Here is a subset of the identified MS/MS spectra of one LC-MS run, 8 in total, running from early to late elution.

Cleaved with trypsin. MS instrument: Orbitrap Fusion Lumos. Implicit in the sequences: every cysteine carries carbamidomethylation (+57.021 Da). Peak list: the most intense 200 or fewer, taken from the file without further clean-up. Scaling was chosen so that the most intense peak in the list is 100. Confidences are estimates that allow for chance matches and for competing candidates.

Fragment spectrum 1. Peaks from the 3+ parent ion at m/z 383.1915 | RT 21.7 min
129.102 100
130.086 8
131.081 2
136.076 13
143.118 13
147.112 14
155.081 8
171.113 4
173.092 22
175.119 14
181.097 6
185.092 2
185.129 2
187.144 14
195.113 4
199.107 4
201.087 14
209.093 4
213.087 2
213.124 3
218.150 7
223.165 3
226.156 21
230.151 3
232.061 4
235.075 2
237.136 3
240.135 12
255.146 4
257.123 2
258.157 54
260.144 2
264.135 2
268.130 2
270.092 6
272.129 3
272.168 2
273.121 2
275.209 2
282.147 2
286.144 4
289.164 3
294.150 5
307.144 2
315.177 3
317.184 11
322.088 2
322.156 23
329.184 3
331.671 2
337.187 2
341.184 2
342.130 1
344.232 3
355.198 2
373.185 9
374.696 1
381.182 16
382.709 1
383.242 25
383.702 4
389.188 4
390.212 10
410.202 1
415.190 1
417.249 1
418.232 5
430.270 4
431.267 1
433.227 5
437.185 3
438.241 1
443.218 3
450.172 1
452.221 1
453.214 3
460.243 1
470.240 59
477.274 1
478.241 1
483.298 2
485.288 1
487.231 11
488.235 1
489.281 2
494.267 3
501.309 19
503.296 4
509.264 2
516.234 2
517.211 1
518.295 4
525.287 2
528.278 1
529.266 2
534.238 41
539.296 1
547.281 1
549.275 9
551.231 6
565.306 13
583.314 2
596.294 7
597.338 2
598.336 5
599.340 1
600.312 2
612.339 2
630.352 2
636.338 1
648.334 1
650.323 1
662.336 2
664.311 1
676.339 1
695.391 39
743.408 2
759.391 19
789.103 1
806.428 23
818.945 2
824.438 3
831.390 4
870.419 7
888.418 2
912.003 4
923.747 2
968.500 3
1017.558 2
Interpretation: MKEPKPDM[Oxidation]R - high
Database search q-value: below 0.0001
Source protein: Uncharacterized protein (g.18179, A0A1B6FYU9)
Position in protein: 482-490
Observed mass: 1146.553 Da
Residues the ladder does not order: M1-K2
Labelled peaks: 175.119 (y(1)); 258.157 (y(2)-CH4SO); 260.144 (b(2)); 322.156 (y(2)); 331.671 (y(5)(2+)); 373.185 (y(3)-CH4SO); 389.188 (b(3)); 437.185 (y(3)); 470.240 (y(4)-CH4SO); 487.231 (b(8)(2+)); 517.211 (y(4)-NH3); 534.238 (y(4)); 598.336 (y(5)-CH4SO); 599.340 (y(5)-CH4SO isotope); 662.336 (y(5)); 695.391 (y(6)-CH4SO); 759.391 (y(6)); 870.419 (y(7)-H2O)

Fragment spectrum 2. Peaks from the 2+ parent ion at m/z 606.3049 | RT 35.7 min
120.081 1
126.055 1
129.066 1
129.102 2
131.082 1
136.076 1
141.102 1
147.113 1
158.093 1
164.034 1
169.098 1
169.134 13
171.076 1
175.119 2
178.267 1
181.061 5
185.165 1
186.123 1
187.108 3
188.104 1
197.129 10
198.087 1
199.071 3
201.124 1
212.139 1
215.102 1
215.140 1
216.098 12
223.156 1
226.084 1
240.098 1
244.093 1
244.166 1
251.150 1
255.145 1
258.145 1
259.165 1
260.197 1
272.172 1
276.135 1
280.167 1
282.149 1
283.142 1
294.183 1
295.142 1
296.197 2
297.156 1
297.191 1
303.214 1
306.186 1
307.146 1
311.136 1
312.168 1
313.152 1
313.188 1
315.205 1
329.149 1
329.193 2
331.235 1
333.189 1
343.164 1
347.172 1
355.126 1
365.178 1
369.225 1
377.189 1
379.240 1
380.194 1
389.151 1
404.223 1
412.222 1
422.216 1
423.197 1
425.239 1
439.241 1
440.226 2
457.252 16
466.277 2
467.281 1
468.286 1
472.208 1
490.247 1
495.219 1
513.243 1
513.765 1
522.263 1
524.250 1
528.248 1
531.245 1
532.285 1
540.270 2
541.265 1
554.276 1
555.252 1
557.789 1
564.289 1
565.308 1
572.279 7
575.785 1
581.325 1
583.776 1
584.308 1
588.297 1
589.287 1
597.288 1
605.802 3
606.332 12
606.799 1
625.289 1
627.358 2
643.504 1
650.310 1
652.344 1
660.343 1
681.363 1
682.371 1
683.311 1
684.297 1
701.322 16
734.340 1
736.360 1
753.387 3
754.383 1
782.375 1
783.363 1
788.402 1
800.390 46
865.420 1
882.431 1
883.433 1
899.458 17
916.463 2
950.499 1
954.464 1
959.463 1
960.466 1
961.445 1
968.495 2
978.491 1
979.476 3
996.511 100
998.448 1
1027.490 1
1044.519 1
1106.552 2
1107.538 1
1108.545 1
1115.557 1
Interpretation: SQPVVEDQGPR - high
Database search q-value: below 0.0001
Source protein: Uncharacterized protein (g.31314, A0A1B6F7J5)
Position in protein: 224-234
Observed mass: 1210.595 Da
Residues the ladder does not order: S1-Q2
Labelled peaks: 158.093 (y(1)-NH3); 169.134 (PV-CO internal); 175.119 (y(1)); 188.104 (a(2)); 197.129 (PV internal); 198.087 (b(2)-H2O); 199.071 (b(2)-NH3); 216.098 (b(2)); 244.093 (DQ internal); 255.145 (y(2)-NH3); 272.172 (y(2)); 283.142 (QGP internal); 295.142 (b(3)-H2O); 296.197 (PVV internal); 312.168 (y(3)-NH3); 313.152 (b(3)); 329.193 (y(3)); 412.222 (b(4)); 425.239 (PVVE internal); 439.241 (y(4)-H2O); 440.226 (y(4)-NH3); 457.252 (y(4)); 472.208 (VEDQ internal); 490.247 (y(9)-NH3(2+)); 540.270 (PVVED internal); 555.252 (y(5)-NH3); 572.279 (y(5)); 683.311 (y(6)-H2O); 684.297 (y(6)-NH3); 701.322 (y(6)); 782.375 (y(7)-H2O); 783.363 (y(7)-NH3); 800.390 (y(7)); 882.431 (y(8)-NH3); 883.433 (y(8)-NH3 isotope); 899.458 (y(8)); 979.476 (y(9)-NH3); 996.511 (y(9)); 1106.552 (y(10)-H2O); 1107.538 (y(10)-NH3); 1108.545 (y(10)-NH3 isotope)

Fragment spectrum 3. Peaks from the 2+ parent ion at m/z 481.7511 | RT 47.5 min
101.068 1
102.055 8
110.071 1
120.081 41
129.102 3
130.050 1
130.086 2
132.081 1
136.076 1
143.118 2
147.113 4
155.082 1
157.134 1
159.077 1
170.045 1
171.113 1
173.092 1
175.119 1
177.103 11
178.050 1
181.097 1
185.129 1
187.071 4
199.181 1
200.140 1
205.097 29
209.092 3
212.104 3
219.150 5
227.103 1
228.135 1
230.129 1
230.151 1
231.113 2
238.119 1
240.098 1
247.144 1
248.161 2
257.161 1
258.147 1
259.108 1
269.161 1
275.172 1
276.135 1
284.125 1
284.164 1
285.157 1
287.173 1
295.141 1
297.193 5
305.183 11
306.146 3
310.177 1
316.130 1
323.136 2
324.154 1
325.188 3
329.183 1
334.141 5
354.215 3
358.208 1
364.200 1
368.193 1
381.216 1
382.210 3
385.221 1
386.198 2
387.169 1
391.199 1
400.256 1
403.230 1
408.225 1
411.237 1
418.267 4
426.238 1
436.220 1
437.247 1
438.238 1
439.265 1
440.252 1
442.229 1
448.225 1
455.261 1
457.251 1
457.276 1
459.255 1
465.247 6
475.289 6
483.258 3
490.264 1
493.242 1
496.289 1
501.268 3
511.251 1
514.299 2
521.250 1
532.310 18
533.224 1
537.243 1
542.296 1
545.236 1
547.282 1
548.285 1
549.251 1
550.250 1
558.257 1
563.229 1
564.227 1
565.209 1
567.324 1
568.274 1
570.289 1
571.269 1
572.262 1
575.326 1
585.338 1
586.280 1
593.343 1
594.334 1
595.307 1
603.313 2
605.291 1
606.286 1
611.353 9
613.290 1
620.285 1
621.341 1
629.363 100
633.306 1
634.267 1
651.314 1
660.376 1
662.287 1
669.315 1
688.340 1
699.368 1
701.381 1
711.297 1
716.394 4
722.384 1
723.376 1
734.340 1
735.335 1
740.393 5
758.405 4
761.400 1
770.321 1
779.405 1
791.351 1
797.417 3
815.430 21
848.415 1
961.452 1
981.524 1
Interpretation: FGEPGGLGTK - high
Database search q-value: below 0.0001
Observed mass: 961.488 Da
Residues the ladder does not order: none
Labelled peaks: 102.055 (immonium E); 120.081 (immonium F); 129.102 (y(1)-H2O); 130.086 (y(1)-NH3); 143.118 (GL-CO internal); 147.113 (y(1)); 155.082 (PG internal); 159.077 (GT internal); 171.113 (GL internal); 177.103 (a(2)); 187.071 (GE internal); 205.097 (b(2)); 209.092 (EP-H2O internal); 212.104 (PGG internal); 227.103 (EP internal); 228.135 (GGL internal); 230.151 (y(2)-H2O); 248.161 (y(2)); 258.147 (y(6)-NH3(2+)); 284.125 (GEP internal); 285.157 (GGLG internal); 287.173 (y(3)-H2O); 305.183 (y(3)); 306.146 (a(3)); 316.130 (b(3)-H2O); 325.188 (PGGL internal); 329.183 (GLGT internal); 334.141 (b(3)); 382.210 (PGGLG internal); 400.256 (y(4)-H2O); 418.267 (y(4)); 457.276 (y(5)-H2O); 475.289 (y(5)); 483.258 (PGGLGT internal); 514.299 (y(6)-H2O); 532.310 (y(6)); 545.236 (b(6)); 611.353 (y(7)-H2O); 629.363 (y(7)); 740.393 (y(8)-H2O); 758.405 (y(8)); 797.417 (y(9)-H2O); 815.430 (y(9))

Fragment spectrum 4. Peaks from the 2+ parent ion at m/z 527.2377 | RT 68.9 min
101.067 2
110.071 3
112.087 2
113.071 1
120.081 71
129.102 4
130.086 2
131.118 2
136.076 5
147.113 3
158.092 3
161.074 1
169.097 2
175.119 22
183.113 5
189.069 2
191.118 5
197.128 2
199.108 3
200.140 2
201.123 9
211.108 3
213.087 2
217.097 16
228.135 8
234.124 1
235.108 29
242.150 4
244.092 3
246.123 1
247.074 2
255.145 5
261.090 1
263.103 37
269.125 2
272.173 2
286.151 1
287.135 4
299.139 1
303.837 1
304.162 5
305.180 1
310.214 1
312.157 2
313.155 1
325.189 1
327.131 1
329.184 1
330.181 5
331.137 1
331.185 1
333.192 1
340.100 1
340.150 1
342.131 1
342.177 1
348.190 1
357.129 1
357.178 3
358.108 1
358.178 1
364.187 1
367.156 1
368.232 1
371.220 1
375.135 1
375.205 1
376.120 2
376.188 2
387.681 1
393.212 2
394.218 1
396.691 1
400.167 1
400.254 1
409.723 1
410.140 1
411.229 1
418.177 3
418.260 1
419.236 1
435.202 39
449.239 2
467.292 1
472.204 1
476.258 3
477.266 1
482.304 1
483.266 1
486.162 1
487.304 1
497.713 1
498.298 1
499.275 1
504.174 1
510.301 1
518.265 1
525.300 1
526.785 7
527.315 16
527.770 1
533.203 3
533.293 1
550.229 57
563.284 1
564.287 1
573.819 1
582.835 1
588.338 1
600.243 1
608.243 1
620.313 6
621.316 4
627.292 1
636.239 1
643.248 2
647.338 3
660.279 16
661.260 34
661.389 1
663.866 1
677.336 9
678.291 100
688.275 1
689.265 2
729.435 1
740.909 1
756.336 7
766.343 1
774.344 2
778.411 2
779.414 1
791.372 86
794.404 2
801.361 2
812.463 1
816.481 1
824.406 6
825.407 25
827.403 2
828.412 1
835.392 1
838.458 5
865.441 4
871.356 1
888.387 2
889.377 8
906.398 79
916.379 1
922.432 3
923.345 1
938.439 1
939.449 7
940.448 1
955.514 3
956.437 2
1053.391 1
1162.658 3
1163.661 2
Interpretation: FDIQDMER - high
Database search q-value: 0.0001
Source protein: Tyrosinase copper-binding domain-containing protein (g.24547, A0A1B6ERM2)
Position in protein: 214-221
Observed mass: 1052.461 Da
Residues the ladder does not order: none
Labelled peaks: 112.087 (immonium R-NH3); 120.081 (immonium F); 158.092 (y(1)-NH3); 175.119 (y(1)); 235.108 (a(2)); 242.150 (IQ internal); 244.092 (QD internal); 247.074 (DM internal); 261.090 (ME internal); 263.103 (b(2)); 286.151 (y(2)-H2O); 287.135 (y(2)-NH3); 304.162 (y(2)); 331.137 (y(5)-NH3(2+)); 348.190 (a(3)); 357.178 (DIQ internal); 358.108 (DME-H2O internal); 358.178 (DIQ internal isotope); 375.135 (QDM internal); 376.120 (DME internal); 376.188 (b(3)); 387.681 (y(6)-NH3(2+)); 418.177 (y(3)-NH3); 435.202 (y(3)); 472.204 (DIQD internal); 504.174 (QDME internal); 533.203 (y(4)-NH3); 550.229 (y(4)); 660.279 (y(5)-H2O); 661.260 (y(5)-NH3); 678.291 (y(5)); 774.344 (y(6)-NH3); 791.372 (y(6)); 888.387 (y(7)-H2O); 889.377 (y(7)-NH3); 906.398 (y(7))

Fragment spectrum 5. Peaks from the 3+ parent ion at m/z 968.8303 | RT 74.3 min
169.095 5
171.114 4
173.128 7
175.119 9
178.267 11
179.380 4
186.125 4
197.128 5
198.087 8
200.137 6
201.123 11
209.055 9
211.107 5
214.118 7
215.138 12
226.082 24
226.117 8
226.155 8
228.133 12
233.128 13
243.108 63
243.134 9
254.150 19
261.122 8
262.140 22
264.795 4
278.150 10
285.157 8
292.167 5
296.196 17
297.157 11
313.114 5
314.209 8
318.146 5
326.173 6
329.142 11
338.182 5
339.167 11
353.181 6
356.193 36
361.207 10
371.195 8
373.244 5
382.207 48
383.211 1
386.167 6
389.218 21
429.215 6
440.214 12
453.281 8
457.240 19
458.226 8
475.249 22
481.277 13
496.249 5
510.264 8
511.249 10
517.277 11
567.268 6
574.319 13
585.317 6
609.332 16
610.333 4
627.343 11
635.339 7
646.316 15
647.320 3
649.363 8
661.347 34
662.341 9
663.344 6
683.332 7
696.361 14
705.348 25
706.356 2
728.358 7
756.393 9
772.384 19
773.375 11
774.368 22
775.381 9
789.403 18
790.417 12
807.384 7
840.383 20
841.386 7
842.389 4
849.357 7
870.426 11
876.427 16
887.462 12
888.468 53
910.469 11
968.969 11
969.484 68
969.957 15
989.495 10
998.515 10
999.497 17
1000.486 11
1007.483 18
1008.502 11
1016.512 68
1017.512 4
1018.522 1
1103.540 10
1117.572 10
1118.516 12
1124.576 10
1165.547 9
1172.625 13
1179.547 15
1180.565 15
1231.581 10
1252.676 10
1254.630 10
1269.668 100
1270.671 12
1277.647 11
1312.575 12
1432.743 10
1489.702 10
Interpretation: NQLTPYKQEQLEYPGVQVQSVNVDK - high
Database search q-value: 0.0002
Source protein: Hemocyanin/hexamerin middle domain-containing protein (g.40478, A0A1B6FQ89)
Position in protein: 432-456
Observed mass: 2903.469 Da
Residues the ladder does not order: N1-Q2, P5-E12, G15-Q17, D24-K25
Labelled peaks: 226.082 (b(2)-NH3); 243.108 (b(2)); 254.150 (PGV internal); 262.140 (y(2)); 285.157 (GVQ internal); 318.146 (YPG internal); 329.142 (NVD internal); 338.182 (b(3)-H2O); 339.167 (b(3)-NH3); 356.193 (b(3)); 361.207 (y(3)); 382.207 (PGVQ internal); 383.211 (PGVQ internal isotope); 386.167 (QEQ internal); 389.218 (PYK internal); 440.214 (b(4)-NH3); 457.240 (b(4)); 458.226 (y(4)-NH3); 475.249 (y(4)); 481.277 (PGVQV internal); 517.277 (PYKQ internal); 574.319 (y(5)); 609.332 (PGVQVQ internal); 610.333 (PGVQVQ internal isotope); 635.339 (y(12)(2+)); 646.316 (PYKQE internal); 647.320 (PYKQE internal isotope); 661.347 (y(6)); 728.358 (b(12)-NH3(2+)); 772.384 (y(7)-NH3); 789.403 (y(7)); 888.468 (y(8)); 998.515 (y(9)-H2O); 999.497 (y(9)-NH3); 1000.486 (b(17)-NH3(2+)); 1172.625 (y(11)); 1269.668 (y(12)); 1270.671 (y(12) isotope); 1432.743 (y(13))

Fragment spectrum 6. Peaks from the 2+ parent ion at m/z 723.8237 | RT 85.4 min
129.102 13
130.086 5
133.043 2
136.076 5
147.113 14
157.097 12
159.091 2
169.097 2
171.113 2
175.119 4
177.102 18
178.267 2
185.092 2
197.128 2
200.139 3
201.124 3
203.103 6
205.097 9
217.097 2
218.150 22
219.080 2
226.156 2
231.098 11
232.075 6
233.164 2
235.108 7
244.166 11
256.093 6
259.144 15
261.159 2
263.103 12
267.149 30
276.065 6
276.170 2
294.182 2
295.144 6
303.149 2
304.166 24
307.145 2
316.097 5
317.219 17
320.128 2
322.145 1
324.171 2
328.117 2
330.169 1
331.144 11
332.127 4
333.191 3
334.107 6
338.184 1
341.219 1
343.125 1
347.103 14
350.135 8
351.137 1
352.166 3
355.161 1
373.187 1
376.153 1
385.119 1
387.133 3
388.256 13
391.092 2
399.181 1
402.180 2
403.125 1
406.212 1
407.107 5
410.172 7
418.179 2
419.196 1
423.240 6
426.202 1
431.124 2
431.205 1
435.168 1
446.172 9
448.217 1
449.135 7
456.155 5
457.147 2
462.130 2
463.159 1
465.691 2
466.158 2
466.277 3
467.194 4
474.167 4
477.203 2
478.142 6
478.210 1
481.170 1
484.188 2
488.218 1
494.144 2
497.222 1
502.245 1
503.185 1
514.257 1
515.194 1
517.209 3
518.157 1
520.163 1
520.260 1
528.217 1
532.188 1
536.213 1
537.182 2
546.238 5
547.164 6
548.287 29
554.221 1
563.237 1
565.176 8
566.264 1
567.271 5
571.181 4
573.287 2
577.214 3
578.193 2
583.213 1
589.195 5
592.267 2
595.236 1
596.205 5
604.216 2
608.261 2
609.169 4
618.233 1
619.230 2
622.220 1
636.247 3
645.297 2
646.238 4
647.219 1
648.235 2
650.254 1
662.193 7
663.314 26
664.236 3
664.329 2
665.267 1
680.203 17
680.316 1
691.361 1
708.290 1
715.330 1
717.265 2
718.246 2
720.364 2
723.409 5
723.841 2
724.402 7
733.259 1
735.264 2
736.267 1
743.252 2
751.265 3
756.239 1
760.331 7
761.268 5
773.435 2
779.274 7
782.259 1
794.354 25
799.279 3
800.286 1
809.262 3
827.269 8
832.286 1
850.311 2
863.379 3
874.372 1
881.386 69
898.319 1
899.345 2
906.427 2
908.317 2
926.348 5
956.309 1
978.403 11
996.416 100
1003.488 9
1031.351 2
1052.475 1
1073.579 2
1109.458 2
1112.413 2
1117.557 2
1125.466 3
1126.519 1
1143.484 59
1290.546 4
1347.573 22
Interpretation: VGFFDSMDCAVAK - high
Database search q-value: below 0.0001
Observed mass: 1445.633 Da
Residues the ladder does not order: none
Labelled peaks: 129.102 (a(2)); 130.086 (y(1)-NH3); 133.043 (immonium C(cam)); 147.113 (y(1)); 157.097 (b(2)); 171.113 (AV internal); 177.102 (GF-CO internal); 200.139 (y(2)-H2O); 201.124 (y(2)-NH3); 205.097 (GF internal); 218.150 (y(2)); 219.080 (SM internal); 232.075 (CA internal); 235.108 (FD-CO internal); 263.103 (FD internal); 267.149 (FF-CO internal); 276.065 (DC internal); 276.170 (a(3)); 295.144 (FF internal); 304.166 (b(3)); 316.097 (DSM-H2O internal); 317.219 (y(3)); 331.144 (CAV internal); 332.127 (FDS-H2O internal); 334.107 (DSM internal); 347.103 (DCA internal); 350.135 (FDS internal); 351.137 (FDS internal isotope); 352.166 (GFF internal); 388.256 (y(4)); 402.180 (CAVA internal); 407.107 (MDC internal); 410.172 (FFD internal); 446.172 (DCAV internal); 449.135 (DSMD internal); 467.194 (GFFD internal); 478.142 (MDCA internal); 548.287 (y(5)); 563.237 (y(10)-H2O(2+)); 566.264 (b(5)); 645.297 (y(6)-H2O); 663.314 (y(6)); 794.354 (y(7)); 863.379 (y(8)-H2O); 881.386 (y(8)); 978.403 (y(9)-H2O); 996.416 (y(9)); 1112.413 (b(10)-H2O); 1125.466 (y(10)-H2O); 1143.484 (y(10)); 1290.546 (y(11)); 1347.573 (y(12))

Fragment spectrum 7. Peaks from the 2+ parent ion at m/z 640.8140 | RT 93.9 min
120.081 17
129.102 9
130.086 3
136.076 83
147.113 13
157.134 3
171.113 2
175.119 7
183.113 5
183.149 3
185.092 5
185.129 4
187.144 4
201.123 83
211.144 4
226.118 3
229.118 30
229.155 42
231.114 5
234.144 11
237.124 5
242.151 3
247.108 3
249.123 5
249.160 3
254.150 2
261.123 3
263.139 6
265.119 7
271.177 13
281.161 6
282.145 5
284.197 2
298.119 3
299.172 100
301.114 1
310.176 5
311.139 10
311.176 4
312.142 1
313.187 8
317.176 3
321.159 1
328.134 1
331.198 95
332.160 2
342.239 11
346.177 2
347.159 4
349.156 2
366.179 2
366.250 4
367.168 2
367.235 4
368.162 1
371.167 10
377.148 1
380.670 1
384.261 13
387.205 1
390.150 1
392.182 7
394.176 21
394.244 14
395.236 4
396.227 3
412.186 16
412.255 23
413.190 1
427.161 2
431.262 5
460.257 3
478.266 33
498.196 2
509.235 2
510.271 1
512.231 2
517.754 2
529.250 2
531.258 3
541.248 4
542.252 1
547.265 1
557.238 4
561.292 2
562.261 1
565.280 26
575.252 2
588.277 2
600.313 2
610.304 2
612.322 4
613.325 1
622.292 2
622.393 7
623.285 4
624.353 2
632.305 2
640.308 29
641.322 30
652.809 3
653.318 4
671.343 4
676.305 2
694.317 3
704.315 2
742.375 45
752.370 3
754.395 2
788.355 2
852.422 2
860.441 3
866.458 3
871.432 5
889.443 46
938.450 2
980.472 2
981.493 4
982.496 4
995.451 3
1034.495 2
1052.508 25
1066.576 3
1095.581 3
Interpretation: DLYFTYFPSK - high
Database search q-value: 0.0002
Source protein: DUF4771 domain-containing protein (g.24198, A0A1B6G2K6)
Position in protein: 494-503
Observed mass: 1279.613 Da
Residues the ladder does not order: D1-L2, T5-Y6
Labelled peaks: 120.081 (immonium F); 129.102 (y(1)-H2O); 130.086 (y(1)-NH3); 136.076 (immonium Y); 147.113 (y(1)); 185.092 (PS internal); 201.123 (a(2)); 229.118 (b(2)); 231.114 (FT-H2O internal); 234.144 (y(2)); 237.124 (TY-CO internal); 247.108 (TY-H2O internal); 249.123 (FT internal); 265.119 (TY internal); 311.139 (YF internal); 312.142 (YF internal isotope); 313.187 (y(3)-H2O); 331.198 (y(3)); 332.160 (FPS internal); 392.182 (b(3)); 394.176 (YFT-H2O internal); 412.186 (YFT internal); 413.190 (YFT internal isotope); 460.257 (y(4)-H2O); 478.266 (y(4)); 509.235 (TYFP internal); 517.754 (y(8)-H2O(2+)); 575.252 (YFTY internal); 622.292 (b(5)-H2O); 632.305 (precursor-NH3(2+)); 742.375 (y(6)); 871.432 (y(7)-H2O); 889.443 (y(7)); 1034.495 (y(8)-H2O); 1052.508 (y(8))

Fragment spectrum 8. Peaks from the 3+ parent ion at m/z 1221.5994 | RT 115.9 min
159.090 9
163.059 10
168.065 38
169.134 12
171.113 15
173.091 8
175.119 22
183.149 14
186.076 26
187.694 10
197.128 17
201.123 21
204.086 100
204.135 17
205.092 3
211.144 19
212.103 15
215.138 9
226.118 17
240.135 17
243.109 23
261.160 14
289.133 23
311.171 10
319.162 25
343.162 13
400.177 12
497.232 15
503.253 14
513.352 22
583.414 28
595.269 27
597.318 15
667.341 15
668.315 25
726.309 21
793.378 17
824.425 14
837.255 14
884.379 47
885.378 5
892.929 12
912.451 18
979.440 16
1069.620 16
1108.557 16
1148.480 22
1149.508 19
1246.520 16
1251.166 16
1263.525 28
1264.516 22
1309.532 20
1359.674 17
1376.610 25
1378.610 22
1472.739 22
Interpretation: GISATTTALLNQFVCKPNWALIDTYGTMFEDGK - fairly high
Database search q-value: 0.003
Source protein: Cytosol aminopeptidase (g.22067, A0A1B6F8M8)
Position in protein: 480-512
Observed mass: 3661.776 Da
Residues the ladder does not order: G1-I2, S3-K16, P17-L21, T24-Y25, G26-T27, F29-E30, G32-K33
Labelled peaks: 159.090 (immonium W); 171.113 (b(2)); 204.135 (y(2)); 240.135 (b(3)-H2O); 289.133 (y(5)-H2O(2+)); 311.171 (b(4)-H2O); 319.162 (y(3)); 595.269 (y(5)); 726.309 (y(6)); 884.379 (y(8)); 885.378 (y(8) isotope); 979.440 (y(17)(2+)); 1148.480 (y(10)); 1263.525 (y(11)); 1376.610 (y(12))